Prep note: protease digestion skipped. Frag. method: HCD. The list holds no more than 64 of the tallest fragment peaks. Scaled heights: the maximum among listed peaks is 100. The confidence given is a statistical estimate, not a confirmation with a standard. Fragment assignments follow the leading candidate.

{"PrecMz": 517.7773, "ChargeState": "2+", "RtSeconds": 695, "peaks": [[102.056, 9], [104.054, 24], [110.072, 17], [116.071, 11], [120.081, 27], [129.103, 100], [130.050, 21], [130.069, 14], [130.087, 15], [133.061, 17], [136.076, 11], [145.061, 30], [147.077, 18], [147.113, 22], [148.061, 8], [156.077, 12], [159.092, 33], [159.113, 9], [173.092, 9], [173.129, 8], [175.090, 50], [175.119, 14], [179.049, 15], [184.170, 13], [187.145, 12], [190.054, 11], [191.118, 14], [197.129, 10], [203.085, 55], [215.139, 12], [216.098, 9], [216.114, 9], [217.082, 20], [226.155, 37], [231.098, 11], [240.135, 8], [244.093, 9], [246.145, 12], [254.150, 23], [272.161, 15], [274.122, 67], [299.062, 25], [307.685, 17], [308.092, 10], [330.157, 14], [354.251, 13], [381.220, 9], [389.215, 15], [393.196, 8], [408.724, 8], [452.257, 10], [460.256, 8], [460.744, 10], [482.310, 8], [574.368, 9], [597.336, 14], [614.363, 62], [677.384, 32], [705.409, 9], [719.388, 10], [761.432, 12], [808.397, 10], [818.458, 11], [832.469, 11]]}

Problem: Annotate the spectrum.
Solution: y1 at 133.061, y3 at 389.215, y5 at 614.363, y5++ at 307.685, y6 at 761.432, y6++ at 381.220, y7 at 832.469, y8++ at 452.257, b2 at 203.085, b3 at 274.122, y2-NH3 at 244.093, y5-NH3 at 597.336, a2 at 175.090, int. PKK at 354.251, int. PKKQ at 482.310, Imm-M at 104.054, Imm-F at 120.081

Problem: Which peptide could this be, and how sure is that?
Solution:
1. MAAFPKKQN [confident]

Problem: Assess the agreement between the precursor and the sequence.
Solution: Calculation gives m/z 517.7762, hence an error of +2.1 ppm.

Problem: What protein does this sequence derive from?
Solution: Cytochrome c oxidase subunit 7A2, mitochondrial (Cox7a2, P48771), residues 75 to 83.